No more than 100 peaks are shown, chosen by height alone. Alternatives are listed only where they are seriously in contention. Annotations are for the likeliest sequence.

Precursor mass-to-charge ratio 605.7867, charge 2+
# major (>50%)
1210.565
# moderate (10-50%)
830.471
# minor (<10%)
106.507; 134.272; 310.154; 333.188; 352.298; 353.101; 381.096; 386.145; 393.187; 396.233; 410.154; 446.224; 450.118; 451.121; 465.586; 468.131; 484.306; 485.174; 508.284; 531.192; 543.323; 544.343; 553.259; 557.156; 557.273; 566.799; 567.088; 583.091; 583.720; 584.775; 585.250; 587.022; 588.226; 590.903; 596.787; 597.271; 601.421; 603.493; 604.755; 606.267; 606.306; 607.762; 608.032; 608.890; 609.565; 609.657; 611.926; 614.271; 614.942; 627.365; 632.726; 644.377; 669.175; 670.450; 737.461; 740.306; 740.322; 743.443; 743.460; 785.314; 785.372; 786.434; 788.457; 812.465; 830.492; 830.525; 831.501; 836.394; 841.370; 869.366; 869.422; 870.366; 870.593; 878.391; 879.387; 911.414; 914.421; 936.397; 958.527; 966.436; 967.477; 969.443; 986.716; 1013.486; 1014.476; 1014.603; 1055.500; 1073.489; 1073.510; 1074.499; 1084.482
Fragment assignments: 333.188 y3; 543.323 y5; 644.377 y6; 743.443 y7; 830.471 y8; 1073.510 y9; 381.096 b2; 468.131 b3; 878.391 b7; 812.465 y8-H2O; 1055.500 y9-H2O; 450.118 b3-H2O; 353.101 a2; 596.787 precursor-H2O^2; 597.271 precursor-NH3^2; 1210.565 precursor
ID: HY[+79.9663]SVTPLGTR, probability 99%
Elemental formula: C50H80N15O18P
Monoisotopic mass: 1209.5543 Da
Mass error: +3.7 ppm
Source protein: Serine/threonine-protein kinase SMG1 (SMG1, Q96Q15)
Protein positions: 2192-2201
Organism: Homo sapiens
Measured neutral mass: 1209.559 Da
Residues the ladder does not order: P6-L7, G8-R10

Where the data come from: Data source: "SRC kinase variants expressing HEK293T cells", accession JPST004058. Source organism: Homo sapiens. Experimental condition: strain: HEK293T; material: cell lysate; extract: TiO2 phosphopeptide enrichment. Protein digestion was performed with trypsin.